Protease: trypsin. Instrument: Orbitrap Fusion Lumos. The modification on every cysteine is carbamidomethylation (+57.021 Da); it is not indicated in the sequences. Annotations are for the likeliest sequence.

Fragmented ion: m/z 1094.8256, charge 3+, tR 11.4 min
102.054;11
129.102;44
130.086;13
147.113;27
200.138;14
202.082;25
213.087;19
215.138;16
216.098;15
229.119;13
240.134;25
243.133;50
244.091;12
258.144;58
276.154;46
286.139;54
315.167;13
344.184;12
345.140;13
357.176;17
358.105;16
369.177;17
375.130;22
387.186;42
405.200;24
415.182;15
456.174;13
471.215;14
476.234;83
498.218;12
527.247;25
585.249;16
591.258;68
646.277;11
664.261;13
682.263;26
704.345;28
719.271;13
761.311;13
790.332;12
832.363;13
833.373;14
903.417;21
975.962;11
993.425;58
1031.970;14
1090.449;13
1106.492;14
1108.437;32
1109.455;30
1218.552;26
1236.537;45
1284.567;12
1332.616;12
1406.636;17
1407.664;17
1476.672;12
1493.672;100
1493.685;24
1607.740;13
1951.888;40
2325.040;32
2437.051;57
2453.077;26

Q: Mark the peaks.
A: immonium E 102.054 | y1-H2O 129.102 | y1-NH3 130.086 | y1 147.113 | int. SN 202.082 | int. LE-CO 215.138 | int. QS 216.098 | int. DL 229.119 | int. LE 243.133 | int. QD 244.091 | a3 258.144 | y2 276.154 | b3 286.139 | int. SNL 315.167 | int. LET 344.184 | int. SQE 345.140 | int. LQD 357.176 | int. QDM 375.130 | y3-H2O 387.186 | y3 405.200 | b4 415.182 | int. NLQD 471.215 | y4 476.234 | b5-H2O 498.218 | b6-H2O 585.249 | y5 591.258 | y6 704.345 | y7 833.373 | y17 2+ 975.962 | y8 993.425 | y9-H2O 1090.449 | y9 1108.437 | y10-H2O 1218.552 | y10 1236.537 | y11-NH3 1332.616 | y12 1406.636 | y13-NH3 1476.672 | y13 1493.685 | y20 2325.040 | y21 2453.077

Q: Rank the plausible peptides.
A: GDLETSNLQDMQSQEISGLKDCEIDAEEK, probability 0.99